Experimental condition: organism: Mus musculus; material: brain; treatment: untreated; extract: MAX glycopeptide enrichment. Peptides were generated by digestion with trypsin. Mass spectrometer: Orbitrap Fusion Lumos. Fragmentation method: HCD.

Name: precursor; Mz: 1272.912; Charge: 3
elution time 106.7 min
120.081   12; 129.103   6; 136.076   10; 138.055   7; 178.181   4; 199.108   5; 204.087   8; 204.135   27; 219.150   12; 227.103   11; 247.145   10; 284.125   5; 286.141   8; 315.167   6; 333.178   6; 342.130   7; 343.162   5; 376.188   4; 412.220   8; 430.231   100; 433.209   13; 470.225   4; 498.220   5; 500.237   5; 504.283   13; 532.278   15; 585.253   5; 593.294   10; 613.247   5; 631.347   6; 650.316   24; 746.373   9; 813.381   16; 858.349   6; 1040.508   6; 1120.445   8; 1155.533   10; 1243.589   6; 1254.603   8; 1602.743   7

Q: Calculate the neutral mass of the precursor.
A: The value is 3815.714 Da, the product of (m/z − 1.00728) and 3.

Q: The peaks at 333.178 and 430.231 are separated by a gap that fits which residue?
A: The spacing of 97.053 matches proline (P), whose residue mass is 97.053.

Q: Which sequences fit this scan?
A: FVEGVVDPEDGVSGTDFDYSVSNFVDNLYGYPEGK
Chance of being right: 0.99

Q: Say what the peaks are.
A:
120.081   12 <imm F>; 129.103   6 <y(1)-H2O>; 136.076   10 <imm Y>; 138.055   7 <none>; 178.181   4 <none>; 199.108   5 <internal PE-CO>; 204.087   8 <none>; 204.135   27 <y(2)>; 219.150   12 <a(2)>; 227.103   11 <internal PE>; 247.145   10 <b(2)>; 284.125   5 <internal PEG>; 286.141   8 <internal VEG>; 315.167   6 <y(3)-H2O>; 333.178   6 <y(3)>; 342.130   7 <internal DPE>; 343.162   5 <internal DNL>; 376.188   4 <b(3)>; 412.220   8 <y(4)-H2O>; 430.231   100 <y(4)>; 433.209   13 <b(4)>; 470.225   4 <none>; 498.220   5 <internal PEDGV>; 500.237   5 <none>; 504.283   13 <a(5)>; 532.278   15 <b(5)>; 585.253   5 <internal PEDGVS>; 593.294   10 <y(5)>; 613.247   5 <none>; 631.347   6 <b(6)>; 650.316   24 <y(6)>; 746.373   9 <b(7)>; 813.381   16 <y(7)>; 858.349   6 <none>; 1040.508   6 <y(9)>; 1120.445   8 <none>; 1155.533   10 <y(10)>; 1243.589   6 <b(12)>; 1254.603   8 <y(11)>; 1602.743   7 <y(14)>

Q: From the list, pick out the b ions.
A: b2, b3, b4, b5, b6, b7 and b12.

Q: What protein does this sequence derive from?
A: Neuroligin-3 (NLGN3, Q9NZ94, Homo sapiens), residues 413 to 447 (shared; other genes: 3).